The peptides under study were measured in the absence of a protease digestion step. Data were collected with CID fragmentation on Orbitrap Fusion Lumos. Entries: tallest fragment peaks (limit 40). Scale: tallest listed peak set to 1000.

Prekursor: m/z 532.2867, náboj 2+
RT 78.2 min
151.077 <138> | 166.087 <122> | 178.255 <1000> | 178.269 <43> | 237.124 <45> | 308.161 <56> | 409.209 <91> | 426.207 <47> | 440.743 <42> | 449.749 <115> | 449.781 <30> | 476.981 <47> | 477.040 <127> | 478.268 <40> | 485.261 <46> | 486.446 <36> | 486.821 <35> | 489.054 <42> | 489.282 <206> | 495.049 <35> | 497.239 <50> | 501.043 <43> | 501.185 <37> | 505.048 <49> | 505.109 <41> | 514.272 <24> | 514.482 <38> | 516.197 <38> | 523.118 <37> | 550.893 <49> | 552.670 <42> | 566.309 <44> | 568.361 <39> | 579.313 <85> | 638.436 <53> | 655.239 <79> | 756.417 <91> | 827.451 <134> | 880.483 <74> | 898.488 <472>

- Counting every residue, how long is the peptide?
  Residues: 10.

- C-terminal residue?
  It is phenylalanine (F).

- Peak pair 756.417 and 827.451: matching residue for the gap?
  Taking the difference yields 71.034, in agreement with alanine (A), residue mass 71.037.

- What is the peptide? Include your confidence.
  EIIETGLAAF 99%

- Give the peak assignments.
  166.09 = y1; 237.12 = y2; 308.16 = y3; 478.27 = y5; 485.26 = b4; 579.31 = y6; 756.42 = b7; 827.45 = b8; 880.48 = b9-H2O; 898.49 = b9

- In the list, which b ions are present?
  b4, b7, b8 and b9.

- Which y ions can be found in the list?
  y1, y2, y3, y5 and y6.

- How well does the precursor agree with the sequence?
  Error in ppm: -0.8 (calculated m/z 532.2871).